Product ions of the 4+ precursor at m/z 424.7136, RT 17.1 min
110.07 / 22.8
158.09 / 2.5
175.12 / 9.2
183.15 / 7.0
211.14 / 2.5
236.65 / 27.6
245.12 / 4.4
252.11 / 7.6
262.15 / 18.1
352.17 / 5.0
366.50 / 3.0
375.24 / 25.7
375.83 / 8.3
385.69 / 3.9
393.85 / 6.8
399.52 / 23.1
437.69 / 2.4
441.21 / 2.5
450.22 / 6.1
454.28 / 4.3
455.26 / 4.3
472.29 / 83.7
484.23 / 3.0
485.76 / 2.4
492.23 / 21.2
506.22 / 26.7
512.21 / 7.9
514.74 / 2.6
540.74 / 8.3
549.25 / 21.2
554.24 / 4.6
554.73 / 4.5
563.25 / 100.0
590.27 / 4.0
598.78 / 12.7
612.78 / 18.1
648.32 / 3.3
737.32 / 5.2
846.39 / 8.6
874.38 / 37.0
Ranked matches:
* [-18.0106]-EDERPQHHNVPLSR [70%]
* something else [30%]
Measured neutral mass: 1694.825 Da
Ions assigned:
110.07,imm(H)
158.09,y1-NH3+
175.12,y1+
183.15,internal PL-CO
211.14,internal PL
236.65,y4++
245.12,y2-NH3+
252.11,internal HN
262.15,y2+
375.24,y3+
375.83,b9+++
437.69,b7++
441.21,b11+++
454.28,y4-H2O+
455.26,y4-NH3+
472.29,y4+
506.22,b8++
512.21,b4+
554.24,b9-H2O++
554.73,b9-NH3++
563.25,b9++
612.78,b10++
737.32,b6+
846.39,a7+
874.38,b7+

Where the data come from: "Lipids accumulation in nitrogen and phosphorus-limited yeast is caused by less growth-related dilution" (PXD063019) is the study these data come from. The study covers Yarrowia lipolytica and Rhodotorula toruloides. Sample details: strain: IFO0880; material: cells; method: label-free data-dependent acquisition, Orbitrap Fusion Lumos. Digestion of the proteins employed trypsin. The fragmentation method was HCD.